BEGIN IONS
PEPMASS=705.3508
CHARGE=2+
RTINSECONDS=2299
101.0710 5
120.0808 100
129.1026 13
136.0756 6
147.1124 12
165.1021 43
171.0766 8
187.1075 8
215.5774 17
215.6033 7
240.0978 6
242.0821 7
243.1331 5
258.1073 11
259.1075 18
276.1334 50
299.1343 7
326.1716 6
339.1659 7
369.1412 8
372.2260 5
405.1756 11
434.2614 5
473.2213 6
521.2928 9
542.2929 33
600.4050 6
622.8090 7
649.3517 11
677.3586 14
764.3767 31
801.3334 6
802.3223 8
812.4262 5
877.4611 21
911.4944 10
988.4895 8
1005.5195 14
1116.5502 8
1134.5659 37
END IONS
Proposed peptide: FQEQIDQSSTVK (99%)
Mods: none
Molecular formula: C60H96N16O23
Explained intensity: 63%
Bond coverage: 8 of 11
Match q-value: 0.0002
Precursor neutral mass: 1408.687 Da
Stretches of unproven order: F1-Q2, S9-V11
Marked peaks: Q immonium (101.0710); F immonium (120.0808); y1-H2O (129.1026); y1 (147.1124); int QE-H2O (240.0978); int QE (258.1073); b2-NH3 (259.1075); b2 (276.1334); b3 (405.1756); y4 (434.2614); y5 (521.2928); y11-H2O++ (622.8090); y6 (649.3517); y7 (764.3767); y8 (877.4611); y9-NH3 (988.4895); y9 (1005.5195); y10-H2O (1116.5502); y10 (1134.5659)

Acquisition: Cleaved with trypsin. These are HCD spectra acquired on Q Exactive HF-X.